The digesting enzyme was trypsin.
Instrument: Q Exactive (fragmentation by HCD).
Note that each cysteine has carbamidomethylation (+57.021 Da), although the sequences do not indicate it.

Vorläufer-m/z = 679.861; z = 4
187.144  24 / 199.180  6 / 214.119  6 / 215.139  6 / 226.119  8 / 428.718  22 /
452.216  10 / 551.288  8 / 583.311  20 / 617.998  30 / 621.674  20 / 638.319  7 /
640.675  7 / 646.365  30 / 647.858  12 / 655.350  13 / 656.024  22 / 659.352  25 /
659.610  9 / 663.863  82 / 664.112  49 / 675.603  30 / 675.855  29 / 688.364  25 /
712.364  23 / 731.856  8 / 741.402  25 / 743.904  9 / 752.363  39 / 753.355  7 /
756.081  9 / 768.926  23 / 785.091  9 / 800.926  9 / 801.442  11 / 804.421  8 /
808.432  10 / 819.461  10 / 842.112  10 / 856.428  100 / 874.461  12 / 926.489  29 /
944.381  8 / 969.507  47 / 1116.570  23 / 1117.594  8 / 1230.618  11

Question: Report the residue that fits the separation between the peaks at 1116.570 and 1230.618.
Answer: Subtraction gives 114.048, which matches the residue mass of asparagine (N) (114.043).

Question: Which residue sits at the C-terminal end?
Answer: Lysine (K).

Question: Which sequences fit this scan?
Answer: LIRGWDDLFNKVKEHINSVSAM[Oxidation]K
Confidence: firm, 99%

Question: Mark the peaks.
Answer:
m/z 199.18: a2
m/z 428.72: b7(2+)
m/z 452.22: y4
m/z 551.29: y5
m/z 583.31: y15(3+)
m/z 618.00: b15(3+)
m/z 638.32: y6
m/z 659.35: y17(3+)
m/z 663.86: precursor-CH4SO(4+)
m/z 664.11: precursor-CH4SO(4+) M+1
m/z 675.60: precursor-NH3(4+)
m/z 675.86: precursor-NH3(4+) M+1
m/z 688.36: y7-CH4SO
m/z 741.40: b6
m/z 743.90: y13(2+)
m/z 752.36: y7
m/z 768.93: y14-CH4SO(2+)
m/z 800.93: y14(2+)
m/z 801.44: y8-CH4SO
m/z 808.43: b21(3+)
m/z 856.43: b7
m/z 874.46: y15(2+)
m/z 926.49: b15(2+)
m/z 969.51: b8
m/z 1116.57: b9
m/z 1230.62: b10

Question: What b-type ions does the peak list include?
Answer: b6, b7, b8, b9, b10, b15 and b21.

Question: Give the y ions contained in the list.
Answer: y4, y5, y6, y7, y13, y14, y15 and y17.

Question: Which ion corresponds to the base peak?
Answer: For m/z 856.428, the assignment is b7: the first 7 residues (LIRGWDD), charge 1+.